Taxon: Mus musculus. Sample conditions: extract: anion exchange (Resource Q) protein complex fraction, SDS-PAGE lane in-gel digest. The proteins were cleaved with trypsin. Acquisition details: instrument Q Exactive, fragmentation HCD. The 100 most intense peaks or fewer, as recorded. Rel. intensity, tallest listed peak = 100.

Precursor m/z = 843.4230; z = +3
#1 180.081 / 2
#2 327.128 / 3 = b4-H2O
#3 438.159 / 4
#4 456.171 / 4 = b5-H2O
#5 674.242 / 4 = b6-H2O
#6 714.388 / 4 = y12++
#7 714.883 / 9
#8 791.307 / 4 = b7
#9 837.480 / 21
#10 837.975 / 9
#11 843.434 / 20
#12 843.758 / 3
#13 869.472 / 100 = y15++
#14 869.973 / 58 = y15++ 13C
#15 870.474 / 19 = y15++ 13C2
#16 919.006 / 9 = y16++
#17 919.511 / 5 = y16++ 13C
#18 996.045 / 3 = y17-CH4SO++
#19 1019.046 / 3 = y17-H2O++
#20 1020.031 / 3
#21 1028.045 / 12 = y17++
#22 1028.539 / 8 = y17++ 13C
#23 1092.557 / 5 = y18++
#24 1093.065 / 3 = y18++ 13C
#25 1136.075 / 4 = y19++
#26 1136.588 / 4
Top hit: EGASEW[Dioxidation]VPVNPRPVM[Oxidation]VTQQTVR
Confidence: less likely